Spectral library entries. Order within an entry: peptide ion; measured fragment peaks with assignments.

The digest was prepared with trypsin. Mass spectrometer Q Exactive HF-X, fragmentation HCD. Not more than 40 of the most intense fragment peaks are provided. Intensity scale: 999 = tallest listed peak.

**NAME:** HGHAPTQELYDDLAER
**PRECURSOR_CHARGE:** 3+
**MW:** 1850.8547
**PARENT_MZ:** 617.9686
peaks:
101.073:104 "Imm-Q"
102.057:93 "Imm-E"
110.073:209 "Imm-H"
129.104:113
133.088:130
136.078:412 "Imm-Y"
147.115:125
157.136:320 "int(LA-CO)"
175.122:234 "y1+"
185.131:211 "int(LA)"
215.143:105
249.163:114
260.200:139
292.144:168 "b6-H2O++"
294.124:118
351.182:109
356.174:259 "b7-H2O++"
358.181:212 "y3-NH3+"
365.180:323 "b7++"
375.202:176 "y3+"
403.189:395 "b4+"
415.705:165
421.190:101 "b8-NH3++"
429.702:999 "b8++"
486.245:214 "b9++"
488.289:267 "y4+"
583.282:110 "b6-H2O+"
601.290:109 "b6+"
603.318:352 "y5+"
605.347:93
712.364:110
718.346:584 "y6+"
729.353:104 "b7+"
743.377:130
768.908:103
858.397:255 "b8+"
881.412:902 "y7+"
971.483:97 "b9+"
994.498:293 "y8+"
1123.542:171 "y9+"
$$$$
Est. probability: 0.99

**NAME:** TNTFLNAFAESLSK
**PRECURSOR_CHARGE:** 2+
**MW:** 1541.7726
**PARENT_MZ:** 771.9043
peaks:
110.073:311
120.083:689 "Imm-F"
129.104:280 "y1-H2O+"
147.115:276 "y1+"
169.100:333
169.136:303
183.152:632
197.131:751
211.147:431
214.158:936
216.101:843 "b2+"
227.105:345
248.164:266
282.185:699
299.139:346 "b3-H2O+"
317.150:421 "b3+"
411.236:318
430.714:468
476.785:494
480.248:456
558.300:440
634.333:447
635.312:334
671.385:317
686.342:386
754.411:327
781.418:431 "y7+"
784.471:291
800.972:303
801.470:362
852.459:303 "y8+"
861.407:326
952.565:999
960.476:832
966.501:691 "y9+"
977.498:266
1079.590:544 "y10+"
1124.651:272
1226.658:284 "y11+"
1335.795:301
$$$$
Est. probability: 0.99

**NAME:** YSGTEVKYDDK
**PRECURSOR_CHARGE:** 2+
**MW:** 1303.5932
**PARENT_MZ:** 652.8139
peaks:
101.072:121
110.073:147
129.104:999 "y1-H2O+"
130.088:239 "y1-NH3+"
136.078:988 "Imm-Y"
147.115:504 "y1+"
215.142:283
216.137:129
223.111:464 "a2+"
248.164:133
251.106:288 "b2+"
262.143:668 "y2+"
290.118:133 "b3-H2O+"
369.192:195
407.200:126
523.263:189
523.755:180
527.763:240 "y9++"
532.277:172
540.238:239 "y4+"
571.282:436 "y10++"
613.766:115
624.312:110
635.299:174
636.358:244
643.802:266 "prec-H2O++"
644.324:638
644.818:139
668.332:178 "y5+"
736.332:130
767.405:208 "y6+"
797.914:200
807.366:335
871.406:263
896.453:164 "y7+"
935.463:219
1043.479:229 "b9+"
1054.521:363 "y9+"
1063.518:111
1141.551:218 "y10+"
$$$$
Est. probability: 0.99

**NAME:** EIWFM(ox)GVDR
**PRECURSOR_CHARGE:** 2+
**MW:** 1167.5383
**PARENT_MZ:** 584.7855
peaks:
120.083:151 "Imm-F"
129.104:138
136.078:300
147.115:101
157.136:147
159.094:999 "Imm-W"
170.062:95
173.131:369
175.121:273 "y1+"
185.131:171
187.090:120
197.131:182
199.183:94
201.126:165
215.142:772 "a2+"
243.137:135 "b2+"
290.149:79 "y2+"
306.164:108
402.251:110
411.208:210 "b3-H2O+"
423.207:104
428.220:83
445.759:315
446.243:463 "y4+"
455.206:325 "y7-NH3++"
463.719:110 "y7++"
515.338:199
529.279:181 "y5-CH4SO+"
593.279:419 "y5+"
628.423:360
676.351:310 "y6-CH4SO+"
740.348:466 "y6+"
741.508:76
855.557:127
862.432:311 "y7-CH4SO+"
890.512:196
926.431:325 "y7+"
965.555:88
984.597:126
1055.641:92
$$$$
Est. probability: 0.99